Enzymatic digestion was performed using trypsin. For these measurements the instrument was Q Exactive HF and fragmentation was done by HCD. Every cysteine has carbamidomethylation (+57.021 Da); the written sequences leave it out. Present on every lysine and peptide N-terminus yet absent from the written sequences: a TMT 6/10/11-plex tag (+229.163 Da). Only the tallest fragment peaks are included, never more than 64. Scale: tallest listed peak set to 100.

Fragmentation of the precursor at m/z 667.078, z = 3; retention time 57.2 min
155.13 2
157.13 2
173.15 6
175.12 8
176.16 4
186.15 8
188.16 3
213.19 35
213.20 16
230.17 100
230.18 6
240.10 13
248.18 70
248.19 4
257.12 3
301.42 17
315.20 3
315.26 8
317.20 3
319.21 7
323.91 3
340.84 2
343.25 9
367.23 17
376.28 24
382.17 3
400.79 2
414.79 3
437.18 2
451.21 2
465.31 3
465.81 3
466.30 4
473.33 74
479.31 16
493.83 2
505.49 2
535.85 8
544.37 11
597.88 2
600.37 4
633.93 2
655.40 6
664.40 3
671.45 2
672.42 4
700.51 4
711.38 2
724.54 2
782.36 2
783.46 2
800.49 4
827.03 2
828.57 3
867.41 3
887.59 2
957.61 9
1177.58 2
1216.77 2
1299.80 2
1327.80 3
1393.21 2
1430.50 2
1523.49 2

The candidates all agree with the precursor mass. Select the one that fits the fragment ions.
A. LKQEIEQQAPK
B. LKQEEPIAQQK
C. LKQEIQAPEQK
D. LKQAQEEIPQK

The peptide is LKQEIEQQAPK (A).

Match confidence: 99%
Explained peaks: 230.17 (cleaved tag), 315.26 (a1), 343.25 (b1), 376.28 (y1), 414.79 (b3^2), 473.33 (y2), 479.31 (b4^2), 535.85 (b5^2), 544.37 (y3), 600.37 (b6^2), 655.40 (y4-17), 664.40 (b7^2), 672.42 (y4), 700.51 (b2), 783.46 (y5-17), 800.49 (y5), 828.57 (b3), 957.61 (b4), 1299.80 (a7), 1327.80 (b7)